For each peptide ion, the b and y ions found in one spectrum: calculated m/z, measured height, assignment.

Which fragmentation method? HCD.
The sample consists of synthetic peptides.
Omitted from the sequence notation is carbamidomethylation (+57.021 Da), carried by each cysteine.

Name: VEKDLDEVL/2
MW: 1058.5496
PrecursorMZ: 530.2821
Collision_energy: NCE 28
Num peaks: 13
132.102 52 y1
229.118 14 b2
231.170 18 y2
350.679 5 b6 2+
357.213 3 b3
415.201 20 b7 2+
472.240 11 b4
585.324 9 b5
700.351 35 b6
829.394 100 b7
831.446 14 y7
928.462 34 b8
960.488 6 y8

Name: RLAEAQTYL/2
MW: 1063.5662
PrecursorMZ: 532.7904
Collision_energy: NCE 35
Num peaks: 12
132.102 18 y1
270.192 2 b2
271.158 7 b5 2+
295.165 30 y2
335.188 5 b6 2+
341.230 7 b3
385.711 9 b7 2+
470.272 39 b4
541.309 51 b5
669.368 78 b6
770.416 100 b7
933.479 23 b8

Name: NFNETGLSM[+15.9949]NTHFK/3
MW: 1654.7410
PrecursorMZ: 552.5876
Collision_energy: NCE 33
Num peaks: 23
147.113 39 y1
262.119 55 b2
294.181 62 y2
376.162 8 b3
397.187 7 y6 2+
431.240 38 y3
440.703 43 y7 2+
497.245 16 y8 2+
505.204 6 b4
525.755 48 y9 2+
532.288 19 y4
576.279 52 y10 2+
640.801 13 y11 2+
646.331 39 y5
663.273 8 b6
697.822 21 y12 2+
776.357 26 b7
793.366 29 y6
863.389 8 b8
880.398 100 y7
993.482 15 y8
1050.504 38 y9
1151.551 28 y10

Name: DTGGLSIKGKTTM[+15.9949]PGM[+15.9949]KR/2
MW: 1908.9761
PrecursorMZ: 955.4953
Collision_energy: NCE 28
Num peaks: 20
175.119 42 y1
303.214 7 y2
331.125 16 b4
444.209 20 b5
531.241 24 b6
604.324 36 y5
633.836 17 y11 2+
644.325 15 b7
690.379 16 y12 2+
733.895 28 y13 2+
751.359 6 y6
772.420 7 b8
829.441 11 b9
847.458 20 y16 2+
897.982 100 y17 2+
953.454 25 y8
957.536 26 b10
1138.571 55 y10
1266.666 22 y11
1306.667 8 b13